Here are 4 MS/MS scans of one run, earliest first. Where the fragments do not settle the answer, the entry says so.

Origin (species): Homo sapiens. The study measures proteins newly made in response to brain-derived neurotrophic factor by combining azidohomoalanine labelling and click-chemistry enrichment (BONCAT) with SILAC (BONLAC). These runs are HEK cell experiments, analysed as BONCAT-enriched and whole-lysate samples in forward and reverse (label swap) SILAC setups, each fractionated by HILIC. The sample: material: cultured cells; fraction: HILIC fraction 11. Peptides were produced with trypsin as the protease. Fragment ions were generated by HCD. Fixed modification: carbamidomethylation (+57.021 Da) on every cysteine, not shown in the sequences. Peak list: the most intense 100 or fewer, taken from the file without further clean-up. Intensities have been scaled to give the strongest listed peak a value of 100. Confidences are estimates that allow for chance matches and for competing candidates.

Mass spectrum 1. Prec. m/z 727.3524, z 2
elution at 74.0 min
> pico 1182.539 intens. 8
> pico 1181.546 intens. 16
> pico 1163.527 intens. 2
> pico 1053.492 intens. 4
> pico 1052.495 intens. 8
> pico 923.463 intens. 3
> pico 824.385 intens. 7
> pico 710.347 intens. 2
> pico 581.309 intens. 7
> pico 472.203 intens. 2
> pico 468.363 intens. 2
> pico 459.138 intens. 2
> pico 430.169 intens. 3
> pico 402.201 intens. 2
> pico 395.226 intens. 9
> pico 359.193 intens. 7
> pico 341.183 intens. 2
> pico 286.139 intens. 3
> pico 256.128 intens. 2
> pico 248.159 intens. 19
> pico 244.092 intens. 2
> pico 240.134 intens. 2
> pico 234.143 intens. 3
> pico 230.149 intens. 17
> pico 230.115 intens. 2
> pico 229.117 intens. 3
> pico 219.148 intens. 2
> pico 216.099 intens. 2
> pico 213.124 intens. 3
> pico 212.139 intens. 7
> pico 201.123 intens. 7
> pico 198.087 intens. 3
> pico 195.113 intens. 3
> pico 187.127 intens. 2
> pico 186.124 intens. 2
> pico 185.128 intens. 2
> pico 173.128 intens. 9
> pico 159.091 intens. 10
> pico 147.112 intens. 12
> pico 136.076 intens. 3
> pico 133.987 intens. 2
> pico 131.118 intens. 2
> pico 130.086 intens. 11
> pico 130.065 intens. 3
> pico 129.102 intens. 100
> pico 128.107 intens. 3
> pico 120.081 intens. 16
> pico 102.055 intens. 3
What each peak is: 147.112 is y1, 248.159 is y2, 395.226 is y3, 581.309 is y4, 710.347 is y5, 824.385 is y6, 923.463 is y7, 1052.495 is y8, 1181.546 is y9, 402.201 is b3, 129.102 is y1-18, 130.086 is y1-17, 230.149 is y2-18, 1163.527 is y9-18, 256.128 is b2-17, 201.123 is int EV-28, 216.099 is int NE-28, 229.117 is int EV, 244.092 is int NE, 430.169 is int NEW, 472.203 is int EEVN, 102.055 is E immonium, 120.081 is F immonium, 159.091 is W immonium, 1053.492 is y8 isotope, 1182.539 is y9 isotope
Sequence: (carb)-TKEEVNEWFTK [99%]
Calculated monoisotopic mass: 1452.6885 Da
Bonds covered: 9 of 10
Source protein: mRNA turnover protein 4 homolog (MRTO4, Q9UKD2)
Stretches of unproven order: T1-K2

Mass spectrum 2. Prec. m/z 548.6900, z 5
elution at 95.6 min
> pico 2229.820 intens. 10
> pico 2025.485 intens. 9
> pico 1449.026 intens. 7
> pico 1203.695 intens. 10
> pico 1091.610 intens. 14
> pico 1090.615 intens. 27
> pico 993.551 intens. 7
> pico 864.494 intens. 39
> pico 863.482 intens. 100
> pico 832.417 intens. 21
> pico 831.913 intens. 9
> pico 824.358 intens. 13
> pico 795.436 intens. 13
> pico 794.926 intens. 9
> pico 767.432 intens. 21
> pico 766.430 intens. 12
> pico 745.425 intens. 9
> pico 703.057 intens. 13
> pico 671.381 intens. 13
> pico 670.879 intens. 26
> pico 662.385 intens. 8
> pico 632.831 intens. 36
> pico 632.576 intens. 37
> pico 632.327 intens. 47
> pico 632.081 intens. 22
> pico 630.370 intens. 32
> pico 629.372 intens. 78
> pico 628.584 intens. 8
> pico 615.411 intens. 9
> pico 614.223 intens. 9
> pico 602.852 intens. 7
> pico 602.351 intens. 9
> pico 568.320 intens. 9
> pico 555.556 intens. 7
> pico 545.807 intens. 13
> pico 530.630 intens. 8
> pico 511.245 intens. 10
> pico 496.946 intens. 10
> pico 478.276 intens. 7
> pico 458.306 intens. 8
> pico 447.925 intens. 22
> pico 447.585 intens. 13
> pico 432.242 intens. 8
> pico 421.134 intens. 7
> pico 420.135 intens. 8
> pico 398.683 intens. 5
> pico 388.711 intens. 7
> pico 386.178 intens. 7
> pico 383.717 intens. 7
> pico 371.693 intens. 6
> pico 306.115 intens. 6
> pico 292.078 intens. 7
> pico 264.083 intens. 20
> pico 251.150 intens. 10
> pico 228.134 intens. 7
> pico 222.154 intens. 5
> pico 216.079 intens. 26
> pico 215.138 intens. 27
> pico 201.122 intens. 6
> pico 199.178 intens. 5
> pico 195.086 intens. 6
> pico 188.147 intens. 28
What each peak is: 458.306 is y4, 629.372 is y6, 766.430 is y7, 383.717 is y7^2+, 863.482 is y8, 432.242 is y8^2+, 1090.615 is y10, 545.807 is y10^2+, 1203.695 is y11, 602.351 is y11^2+, 670.879 is y12^2+, 447.585 is y12^3+, 794.926 is y14^2+, 215.138 is b2, 195.086 is int HG, 228.134 is int LN, 251.150 is int HL, 264.083 is int CM-28, 292.078 is int CM, 420.135 is int CMQ, 478.276 is int HLNL, 602.852 is y11^2+ isotope, 630.370 is y6 isotope, 671.381 is y12^2+ isotope, 1091.610 is y10 isotope
Sequence: TLCMQHGPLITFHLNLPHGNALVR [90%]
Calculated monoisotopic mass: 2738.4261 Da
Bonds covered: 9 of 23
Source protein: Trinucleotide repeat-containing gene 6A protein (TNRC6A, Q8NDV7)
Stretches of unproven order: T1-L2, C3-I10, T11-F12, N15-L16, G19-N20, A21-R24

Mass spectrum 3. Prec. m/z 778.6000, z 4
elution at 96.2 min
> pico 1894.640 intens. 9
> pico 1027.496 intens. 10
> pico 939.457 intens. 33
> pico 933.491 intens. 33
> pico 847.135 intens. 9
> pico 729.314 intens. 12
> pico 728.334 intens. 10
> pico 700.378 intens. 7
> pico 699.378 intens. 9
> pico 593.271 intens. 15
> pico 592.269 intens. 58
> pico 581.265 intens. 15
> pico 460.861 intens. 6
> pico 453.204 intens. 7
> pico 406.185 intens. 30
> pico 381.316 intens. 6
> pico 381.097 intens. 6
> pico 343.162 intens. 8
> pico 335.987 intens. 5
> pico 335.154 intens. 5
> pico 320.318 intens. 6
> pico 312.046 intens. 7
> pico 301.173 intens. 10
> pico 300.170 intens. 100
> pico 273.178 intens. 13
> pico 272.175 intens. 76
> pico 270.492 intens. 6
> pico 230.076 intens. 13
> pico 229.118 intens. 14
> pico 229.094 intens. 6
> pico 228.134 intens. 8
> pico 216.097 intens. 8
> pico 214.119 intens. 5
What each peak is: 335.154 is y2, 406.185 is y3, 592.269 is y4, 729.314 is y5, 939.457 is y7, 300.170 is b2, 272.175 is a2, 216.097 is int NT, 228.134 is int LN, 229.118 is int LD, 230.076 is int DN, 343.162 is int LDN, 273.178 is a2 isotope, 301.173 is b2 isotope, 593.271 is y4 isotope
Sequence: LWLDNTENDLNQGDDHGFSPLHWACR as its M+1 isotope [45%]

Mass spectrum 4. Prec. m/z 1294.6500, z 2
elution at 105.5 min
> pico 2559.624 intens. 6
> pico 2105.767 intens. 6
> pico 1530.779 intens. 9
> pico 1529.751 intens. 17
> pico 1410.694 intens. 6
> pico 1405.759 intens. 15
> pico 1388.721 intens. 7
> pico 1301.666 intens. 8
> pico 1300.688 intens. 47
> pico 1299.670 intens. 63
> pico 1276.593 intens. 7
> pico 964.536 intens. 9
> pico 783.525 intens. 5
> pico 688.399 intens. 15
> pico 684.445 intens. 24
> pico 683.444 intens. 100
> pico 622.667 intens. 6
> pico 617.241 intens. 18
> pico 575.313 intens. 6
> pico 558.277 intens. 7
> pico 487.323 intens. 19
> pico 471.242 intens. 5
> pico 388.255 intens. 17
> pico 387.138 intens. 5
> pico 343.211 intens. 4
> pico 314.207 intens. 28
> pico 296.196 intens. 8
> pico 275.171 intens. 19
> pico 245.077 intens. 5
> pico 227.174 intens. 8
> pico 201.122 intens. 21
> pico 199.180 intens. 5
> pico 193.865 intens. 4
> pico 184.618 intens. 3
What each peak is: 275.171 is y3, 388.255 is y4, 487.323 is y5, 683.444 is y7, 1299.670 is y12, 1529.751 is y14, 201.122 is b2, 314.207 is b3, 1410.694 is y13-18, 296.196 is b3-18, 199.180 is int IL-28, 227.174 is int IL, 245.077 is int DE, 471.242 is int LIDE, 617.241 is int PECMV, 684.445 is y7 isotope
Sequence: SILIDESTQATEPECMVPVVLGAK as its M+1 isotope [80%]; alternatively SILIDESTQ(deam)ATEPECMVPVVLGAK [10%]
Source protein: Regulator of nonsense transcripts 1 (UPF1, Q92900)